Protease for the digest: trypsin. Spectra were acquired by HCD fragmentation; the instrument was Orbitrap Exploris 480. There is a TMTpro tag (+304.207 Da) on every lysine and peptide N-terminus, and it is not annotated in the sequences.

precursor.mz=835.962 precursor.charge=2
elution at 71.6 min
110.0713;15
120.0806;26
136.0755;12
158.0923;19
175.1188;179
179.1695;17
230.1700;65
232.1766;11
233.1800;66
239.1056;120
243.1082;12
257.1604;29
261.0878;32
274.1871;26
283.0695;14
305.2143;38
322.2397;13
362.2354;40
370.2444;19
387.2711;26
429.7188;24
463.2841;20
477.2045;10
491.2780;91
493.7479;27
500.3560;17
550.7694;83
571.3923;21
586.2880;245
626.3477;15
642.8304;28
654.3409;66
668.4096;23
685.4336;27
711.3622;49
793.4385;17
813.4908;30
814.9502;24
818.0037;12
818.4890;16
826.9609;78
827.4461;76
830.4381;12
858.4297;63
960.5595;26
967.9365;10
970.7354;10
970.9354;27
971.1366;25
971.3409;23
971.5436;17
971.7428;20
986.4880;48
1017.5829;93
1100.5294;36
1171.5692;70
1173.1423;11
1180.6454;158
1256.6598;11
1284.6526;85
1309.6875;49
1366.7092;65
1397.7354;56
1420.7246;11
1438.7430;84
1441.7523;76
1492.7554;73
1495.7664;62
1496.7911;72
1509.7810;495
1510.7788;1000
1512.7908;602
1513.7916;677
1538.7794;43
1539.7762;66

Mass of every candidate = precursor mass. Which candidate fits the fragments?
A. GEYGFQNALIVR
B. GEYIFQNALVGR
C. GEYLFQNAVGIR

(A)

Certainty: 99%
Assigned peaks: 175.1188: y1, 1180.6454: y10, 1017.5829: y9, 491.2780: b2, 1284.6526: b9, 826.9609: precursor-H2O 2+, 827.4461: precursor-NH3 2+, 1171.5692: b8, 654.3409: b3, 858.4297: b5, 1397.7354: b10, 711.3622: b4, 1309.6875: y11, 986.4880: b6, 362.2354: b1, 305.2143: intact tag, 1100.5294: b7, 813.4908: y7, 257.1604: y2-NH3, 685.4336: y6, 387.2711: y3, 960.5595: y8, 274.1871: y2, 120.0806: immonium F, 668.4096: y6-NH3, 571.3923: y5, 463.2841: a2, 158.0923: y1-NH3, 370.2444: y3-NH3, 500.3560: y4, 626.3477: a3, 830.4381: a5, 136.0755: immonium Y, 1256.6598: a9